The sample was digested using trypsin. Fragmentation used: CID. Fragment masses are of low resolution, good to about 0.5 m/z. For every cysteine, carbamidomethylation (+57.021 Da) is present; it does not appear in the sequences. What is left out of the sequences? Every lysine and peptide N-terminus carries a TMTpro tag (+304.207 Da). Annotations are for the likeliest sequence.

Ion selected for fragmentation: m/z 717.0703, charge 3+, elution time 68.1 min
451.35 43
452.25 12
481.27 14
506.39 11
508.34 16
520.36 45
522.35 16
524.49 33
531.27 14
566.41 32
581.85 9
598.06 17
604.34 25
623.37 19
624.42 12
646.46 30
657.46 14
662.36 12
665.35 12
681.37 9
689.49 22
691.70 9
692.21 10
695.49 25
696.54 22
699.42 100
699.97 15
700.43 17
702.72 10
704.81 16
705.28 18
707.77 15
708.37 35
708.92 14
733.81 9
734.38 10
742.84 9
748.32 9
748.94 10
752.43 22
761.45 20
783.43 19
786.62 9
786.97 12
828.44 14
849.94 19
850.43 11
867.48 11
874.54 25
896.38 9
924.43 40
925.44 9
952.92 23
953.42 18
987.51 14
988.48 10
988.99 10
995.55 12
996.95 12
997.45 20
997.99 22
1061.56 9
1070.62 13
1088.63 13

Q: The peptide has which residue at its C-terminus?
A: Lysine, written K.

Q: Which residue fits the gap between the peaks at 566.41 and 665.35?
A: The separation is 98.94, consistent with valine (V) at residue mass 99.07.

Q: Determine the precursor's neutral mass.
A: A neutral mass of 2148.189 Da follows from (m/z − 1.00728) × 3.

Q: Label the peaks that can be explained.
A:
m/z 451.35: y1+
m/z 566.41: y2+
m/z 665.35: y3+
m/z 752.43: y4+
m/z 867.48: y5+
m/z 924.43: y6+
m/z 1061.56: y7+
m/z 531.27: y7++
m/z 581.85: y8++
m/z 662.36: b3+
m/z 761.45: b4+
m/z 874.54: b5+
m/z 1088.63: b7+
m/z 699.42: b10++
m/z 742.84: b11++
m/z 1070.62: b7-H2O+
m/z 850.43: y5-NH3+ or b13++
m/z 452.25: y1+ iso1
m/z 925.44: y6+ iso1

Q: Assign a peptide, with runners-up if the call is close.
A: EEVVLLTHGDSVDK
P(correct): 0.99